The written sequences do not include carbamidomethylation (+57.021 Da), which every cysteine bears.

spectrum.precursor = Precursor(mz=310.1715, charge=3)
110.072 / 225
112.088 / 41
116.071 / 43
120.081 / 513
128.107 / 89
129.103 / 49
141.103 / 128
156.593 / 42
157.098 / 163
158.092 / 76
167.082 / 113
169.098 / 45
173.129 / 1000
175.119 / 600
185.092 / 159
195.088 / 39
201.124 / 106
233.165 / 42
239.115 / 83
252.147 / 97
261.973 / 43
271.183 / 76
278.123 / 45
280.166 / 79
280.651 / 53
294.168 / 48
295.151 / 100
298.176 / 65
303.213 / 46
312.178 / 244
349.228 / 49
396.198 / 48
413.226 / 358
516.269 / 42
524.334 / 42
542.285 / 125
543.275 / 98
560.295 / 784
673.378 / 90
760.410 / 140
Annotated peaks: imm H 110.072; imm R-NH3 112.088; imm F 120.081; a2+ 141.103; y2++ 156.593; int(PS-CO) 157.098; y1-NH3+ 158.092; int(PS-H2O) 167.082; b2+ 169.098; int(SI-CO) 173.129; y1+ 175.119; int(PS) 185.092; int(SI) 201.124; int(TH) 239.115; int(PSI-H2O) 280.166; y4++ 280.651; y2-H2O+ 294.168; y2-NH3+ 295.151; int(PSI) 298.176; y2+ 312.178; y3-NH3+ 396.198; y3+ 413.226; y4-H2O+ 542.285; y4+ 560.295; y5+ 673.378; y6+ 760.410
Peptide matches:
1. APSIFTHR (0.99)
Chemical formula: C42H65N13O11 | Monoisotopic mass: 927.4926 Da | Precursor mass error: +0.0 ppm | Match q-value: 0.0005 | Source protein: Small ribosomal subunit protein eS1z (RPS3AA, Q9CAV0) | Precursor neutral mass: 927.493 Da

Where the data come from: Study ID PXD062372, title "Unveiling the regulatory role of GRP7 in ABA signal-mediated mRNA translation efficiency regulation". Derived from Arabidopsis thaliana. Cleaved with trypsin. Precursors were fragmented using HCD.